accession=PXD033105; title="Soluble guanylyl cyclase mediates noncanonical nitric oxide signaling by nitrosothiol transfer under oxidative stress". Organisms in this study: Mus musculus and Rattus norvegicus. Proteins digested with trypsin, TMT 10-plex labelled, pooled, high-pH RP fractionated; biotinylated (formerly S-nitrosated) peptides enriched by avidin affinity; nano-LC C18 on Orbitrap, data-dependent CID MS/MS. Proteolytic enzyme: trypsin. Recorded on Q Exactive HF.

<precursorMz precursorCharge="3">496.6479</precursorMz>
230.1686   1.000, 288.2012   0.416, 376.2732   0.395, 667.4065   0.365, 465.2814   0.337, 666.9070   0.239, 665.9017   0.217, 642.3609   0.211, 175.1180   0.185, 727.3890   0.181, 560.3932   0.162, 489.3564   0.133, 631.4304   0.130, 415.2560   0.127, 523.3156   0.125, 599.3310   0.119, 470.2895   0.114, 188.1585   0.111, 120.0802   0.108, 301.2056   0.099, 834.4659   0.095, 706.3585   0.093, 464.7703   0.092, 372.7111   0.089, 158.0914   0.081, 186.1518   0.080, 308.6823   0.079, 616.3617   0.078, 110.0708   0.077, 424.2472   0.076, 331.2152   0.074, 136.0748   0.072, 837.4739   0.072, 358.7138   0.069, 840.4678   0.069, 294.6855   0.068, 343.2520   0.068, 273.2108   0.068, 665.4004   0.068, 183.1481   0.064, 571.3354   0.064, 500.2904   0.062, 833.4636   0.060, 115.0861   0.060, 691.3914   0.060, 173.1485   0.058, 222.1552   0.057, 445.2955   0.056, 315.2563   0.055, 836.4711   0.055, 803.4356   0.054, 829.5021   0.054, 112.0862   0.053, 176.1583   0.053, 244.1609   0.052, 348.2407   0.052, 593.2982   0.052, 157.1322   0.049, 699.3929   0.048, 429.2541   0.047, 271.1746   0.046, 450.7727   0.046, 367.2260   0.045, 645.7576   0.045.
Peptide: [TMT6plex]-TREQLAALK[TMT6plex]
Estimated confidence: secure, 99%
Modified residues: a TMT 6/10/11-plex tag on the N-terminus and a TMT 6/10/11-plex tag on K9
Mass error: -1.2 ppm
Intensity explained: 39%
Bond coverage: 8 of 8
Protein match: ATPase inhibitor, mitochondrial (Atp5if1, Q03344)
Residues: 63-71
Precursor neutral mass: 1486.922 Da
Stretches of unproven order: none
Peak annotations:
| m/z | ion |
|---|---|
| 112.0862 | imm. R-NH3 |
| 230.1686 | cleaved tag |
| 244.1609 | b2++ |
| 308.6823 | b3++ |
| 331.2152 | b1 |
| 372.7111 | b4++ |
| 376.2732 | y1 |
| 429.2541 | b5++ |
| 464.7703 | b6++ |
| 470.2895 | b2-NH3 |
| 489.3564 | y2 |
| 500.2904 | b7++ |
| 560.3932 | y3 |
| 599.3310 | b3-NH3 |
| 616.3617 | b3 |
| 631.4304 | y4 |
| 727.3890 | b4-NH3 |
| 840.4678 | b5-NH3 |